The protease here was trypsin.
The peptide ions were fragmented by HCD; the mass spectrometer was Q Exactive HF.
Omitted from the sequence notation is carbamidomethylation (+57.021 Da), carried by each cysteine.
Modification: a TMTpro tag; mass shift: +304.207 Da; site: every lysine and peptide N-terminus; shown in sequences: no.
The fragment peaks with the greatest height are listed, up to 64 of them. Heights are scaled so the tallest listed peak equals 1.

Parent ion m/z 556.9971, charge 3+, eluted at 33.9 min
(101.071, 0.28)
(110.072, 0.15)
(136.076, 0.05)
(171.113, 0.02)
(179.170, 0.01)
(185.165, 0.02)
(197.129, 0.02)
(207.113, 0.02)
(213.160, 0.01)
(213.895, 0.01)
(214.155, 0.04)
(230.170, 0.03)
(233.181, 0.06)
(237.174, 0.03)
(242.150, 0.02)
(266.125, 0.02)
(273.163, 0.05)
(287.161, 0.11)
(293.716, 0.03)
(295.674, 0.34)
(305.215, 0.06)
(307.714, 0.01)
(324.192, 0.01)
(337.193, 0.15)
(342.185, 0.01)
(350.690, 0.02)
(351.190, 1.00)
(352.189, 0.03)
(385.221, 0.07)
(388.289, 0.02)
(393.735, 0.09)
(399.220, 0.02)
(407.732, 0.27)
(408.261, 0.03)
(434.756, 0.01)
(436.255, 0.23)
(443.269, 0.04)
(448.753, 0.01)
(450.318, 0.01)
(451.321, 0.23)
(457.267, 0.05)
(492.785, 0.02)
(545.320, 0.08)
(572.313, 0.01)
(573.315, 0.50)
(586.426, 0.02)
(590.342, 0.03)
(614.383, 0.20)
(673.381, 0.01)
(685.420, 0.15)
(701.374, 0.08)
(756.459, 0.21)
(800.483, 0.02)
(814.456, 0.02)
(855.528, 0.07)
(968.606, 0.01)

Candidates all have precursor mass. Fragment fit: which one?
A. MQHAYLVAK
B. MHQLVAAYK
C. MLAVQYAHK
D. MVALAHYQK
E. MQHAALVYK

MHQLVAAYK, candidate B. The number of matched b and y ions is 5 for A, 15 for B, 2 for C, 2 for D and 6 for E.

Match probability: 99%
Annotation: immonium Q 101.07, immonium H 110.07, immonium Y 136.08, int VA 171.11, int LV-CO 185.17, int LV 213.16, int QL-CO 214.16, int QL 242.15, int HQ 266.13, b2++ 287.16, whole tag 305.22, b3-H2O++ 342.19, b3++ 351.19, b4-NH3++ 399.22, b4++ 407.73, a1 408.26, b1 436.26, b5-NH3++ 448.75, y1 451.32, b5++ 457.27, b6++ 492.79, a2 545.32, b2 573.32, y2 614.38, a3 673.38, y3 685.42, b3 701.37, y4 756.46, b4 814.46, y5 855.53, y6 968.61